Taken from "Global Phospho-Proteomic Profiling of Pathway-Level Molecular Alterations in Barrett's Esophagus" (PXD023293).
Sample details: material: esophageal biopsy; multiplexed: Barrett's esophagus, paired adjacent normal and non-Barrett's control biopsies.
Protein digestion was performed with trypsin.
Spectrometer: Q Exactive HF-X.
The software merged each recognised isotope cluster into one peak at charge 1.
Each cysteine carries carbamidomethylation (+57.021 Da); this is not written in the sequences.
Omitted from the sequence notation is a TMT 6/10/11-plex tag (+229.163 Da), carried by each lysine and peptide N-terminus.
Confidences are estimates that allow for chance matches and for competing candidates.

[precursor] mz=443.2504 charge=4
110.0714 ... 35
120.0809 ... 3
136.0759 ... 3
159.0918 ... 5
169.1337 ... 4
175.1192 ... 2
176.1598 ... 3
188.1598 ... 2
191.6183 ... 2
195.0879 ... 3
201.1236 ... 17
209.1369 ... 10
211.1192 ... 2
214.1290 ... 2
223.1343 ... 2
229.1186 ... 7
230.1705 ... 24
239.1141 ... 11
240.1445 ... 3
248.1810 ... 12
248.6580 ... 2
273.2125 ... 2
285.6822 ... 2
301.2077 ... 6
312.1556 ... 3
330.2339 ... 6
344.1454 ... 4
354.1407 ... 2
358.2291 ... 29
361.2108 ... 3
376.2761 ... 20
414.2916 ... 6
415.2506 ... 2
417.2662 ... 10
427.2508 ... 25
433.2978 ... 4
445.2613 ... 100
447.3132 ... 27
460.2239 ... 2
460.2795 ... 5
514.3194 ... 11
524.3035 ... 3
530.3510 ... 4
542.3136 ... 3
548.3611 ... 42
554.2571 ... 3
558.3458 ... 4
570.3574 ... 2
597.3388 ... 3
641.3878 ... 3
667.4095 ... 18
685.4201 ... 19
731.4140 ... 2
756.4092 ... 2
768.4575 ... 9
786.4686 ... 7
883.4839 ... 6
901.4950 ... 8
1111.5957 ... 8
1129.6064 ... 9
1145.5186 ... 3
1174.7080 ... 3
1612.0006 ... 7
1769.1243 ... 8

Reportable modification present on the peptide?
No, nothing to report.

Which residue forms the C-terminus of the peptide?
That is lysine (K).

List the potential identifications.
{"QSPVDIDTHTAK": 0.99}

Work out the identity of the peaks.
| m/z | ion |
|---|---|
| 376.2761 | y1 |
| 447.3132 | y2 |
| 548.3611 | y3 |
| 685.4201 | y4 |
| 786.4686 | y5 |
| 901.4950 | y6 |
| 1129.6064 | y8 |
| 358.2291 | b1 |
| 445.2613 | b2 |
| 542.3136 | b3 |
| 641.3878 | b4 |
| 756.4092 | b5 |
| 530.3510 | y3-H2O |
| 667.4095 | y4-H2O |
| 768.4575 | y5-H2O |
| 883.4839 | y6-H2O |
| 1111.5957 | y8-H2O |
| 427.2508 | b2-H2O |
| 524.3035 | b3-H2O |
| 330.2339 | a1 |
| 417.2662 | a2 |
| 514.3194 | a3 |
| 201.1236 | int(DI-CO) |
| 211.1192 | int(TH-CO) |
| 229.1186 | int(DI) |
| 239.1141 | int(TH) |
| 312.1556 | int(PVD) |
| 344.1454 | int(DID) |
| 354.1407 | int(DTH) |
| 110.0714 | H immonium |
| 230.1705 | cleaved tag |

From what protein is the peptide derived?
Carbonic anhydrase 2 (CA2, P00918), residues 28 to 39.

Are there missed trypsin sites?
No missed cleavages.

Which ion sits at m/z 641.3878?
That's b4 at m/z 641.3878, in other words the first 4 residues (QSPV), charge 1+.